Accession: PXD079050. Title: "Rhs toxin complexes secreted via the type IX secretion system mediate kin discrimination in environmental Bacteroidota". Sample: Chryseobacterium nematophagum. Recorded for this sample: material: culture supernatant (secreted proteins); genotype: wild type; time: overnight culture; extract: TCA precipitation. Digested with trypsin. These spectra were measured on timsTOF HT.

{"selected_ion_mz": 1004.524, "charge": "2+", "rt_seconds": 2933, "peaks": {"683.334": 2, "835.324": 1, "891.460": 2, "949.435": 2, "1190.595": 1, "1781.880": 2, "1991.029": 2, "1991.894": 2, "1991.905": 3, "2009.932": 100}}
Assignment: ILVLDTYNANPSSMAASLK
Confidence: tentative, 60%
Other contenders: other (tentative, 40%)
Precursor neutral mass: 2007.033 Da
Assigned peaks: 891.460 [y9+], 1190.595 [y12+], 1781.880 [y17+]